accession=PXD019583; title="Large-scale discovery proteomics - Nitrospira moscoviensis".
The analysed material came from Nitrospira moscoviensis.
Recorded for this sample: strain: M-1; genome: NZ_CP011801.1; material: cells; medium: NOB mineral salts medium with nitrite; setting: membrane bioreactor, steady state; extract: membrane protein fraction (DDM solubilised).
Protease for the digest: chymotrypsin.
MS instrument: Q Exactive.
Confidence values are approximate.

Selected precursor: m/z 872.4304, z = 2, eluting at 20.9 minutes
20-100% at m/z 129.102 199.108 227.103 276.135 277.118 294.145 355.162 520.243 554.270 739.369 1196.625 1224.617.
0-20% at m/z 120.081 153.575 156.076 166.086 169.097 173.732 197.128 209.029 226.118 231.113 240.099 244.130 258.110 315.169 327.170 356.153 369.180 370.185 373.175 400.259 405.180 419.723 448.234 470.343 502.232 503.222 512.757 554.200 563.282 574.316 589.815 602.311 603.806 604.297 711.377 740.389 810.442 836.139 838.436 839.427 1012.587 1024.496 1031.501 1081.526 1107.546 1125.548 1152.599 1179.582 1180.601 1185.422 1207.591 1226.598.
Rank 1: RMNTVHVGETVPEQF [high]
Calculated mass: 1742.8410 Da
Annotated peaks: 166.086: y1, 294.145: y2, 520.243: y4, 602.311: b5, 739.369: b6, 838.436: b7, 419.723: b7^2, 448.234: b8^2, 1024.496: b9, 512.757: b9^2, 1125.548: b10, 563.282: b10^2, 1224.617: b11, 276.135: y2-18, 277.118: y2-17, 405.180: y3-18, 502.232: y4-18, 503.222: y4-17, 1107.546: b10-18, 554.270: b10-18^2, 1207.591: b11-17, 603.806: b11-18^2, 604.297: b11-17^2, 574.316: a5, 711.377: a6, 810.442: a7, 1196.625: a11, 197.128: internal-VP, 199.108: internal-PE-28, 227.103: internal-PE, 240.099: internal-EQ-18, 258.110: internal-EQ, 315.169: internal-NTV, 355.162: internal-PEQ, 120.081: immonium F